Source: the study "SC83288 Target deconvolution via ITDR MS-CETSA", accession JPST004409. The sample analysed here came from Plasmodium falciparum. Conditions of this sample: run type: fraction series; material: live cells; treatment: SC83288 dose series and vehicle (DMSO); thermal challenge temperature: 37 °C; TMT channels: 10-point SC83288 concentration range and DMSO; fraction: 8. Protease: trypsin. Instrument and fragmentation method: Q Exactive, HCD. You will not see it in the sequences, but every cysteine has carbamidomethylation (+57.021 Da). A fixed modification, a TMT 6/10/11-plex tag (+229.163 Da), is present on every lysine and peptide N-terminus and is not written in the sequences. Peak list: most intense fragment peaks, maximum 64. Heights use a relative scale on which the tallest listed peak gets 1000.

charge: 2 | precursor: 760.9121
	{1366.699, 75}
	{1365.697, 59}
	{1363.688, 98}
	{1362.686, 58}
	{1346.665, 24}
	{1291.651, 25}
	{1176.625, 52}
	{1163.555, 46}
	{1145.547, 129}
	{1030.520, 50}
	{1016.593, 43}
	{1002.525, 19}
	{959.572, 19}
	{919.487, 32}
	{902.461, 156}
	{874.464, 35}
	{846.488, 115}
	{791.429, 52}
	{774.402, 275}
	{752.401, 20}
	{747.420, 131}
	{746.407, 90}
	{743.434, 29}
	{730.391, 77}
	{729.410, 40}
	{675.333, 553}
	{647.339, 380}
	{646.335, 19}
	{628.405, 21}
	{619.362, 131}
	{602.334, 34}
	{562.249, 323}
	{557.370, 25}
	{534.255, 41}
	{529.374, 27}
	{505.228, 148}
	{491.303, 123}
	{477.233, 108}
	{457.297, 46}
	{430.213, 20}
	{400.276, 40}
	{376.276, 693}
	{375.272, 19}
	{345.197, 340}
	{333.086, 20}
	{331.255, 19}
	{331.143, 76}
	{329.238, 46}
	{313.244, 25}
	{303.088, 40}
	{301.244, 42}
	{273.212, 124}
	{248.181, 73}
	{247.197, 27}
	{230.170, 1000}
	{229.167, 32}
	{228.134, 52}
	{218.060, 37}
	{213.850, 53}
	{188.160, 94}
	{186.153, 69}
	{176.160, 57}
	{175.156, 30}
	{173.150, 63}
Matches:
  DCGLVQQDK	almost certain
Elemental formula: C58[13C]8H111N15[15N]2O21S
Share of listed intensity explained: 78%
Backbone bonds with an ion: 8 of 8
Measured neutral mass: 1519.810 Da
Residues whose order the peaks leave open: none
Fragment matches:
  218.060 int. CG
  228.134 int. VQ
  230.170 cleaved tag
  331.143 int. CGL
  345.197 b1
  376.276 y1
  430.213 int. CGLV
  477.233 a2
  491.303 y2
  505.228 b2
  534.255 a3
  562.249 b3
  602.334 y3-17
  619.362 y3
  647.339 a4
  675.333 b4
  729.410 y4-18
  730.391 y4-17
  746.407 a5
  747.420 y4
  752.401 prec-17^2+
  774.402 b5
  846.488 y5
  874.464 a6
  902.461 b6
  959.572 y6
  1002.525 a7
  1016.593 y7
  1030.520 b7
  1145.547 b8
  1176.625 y8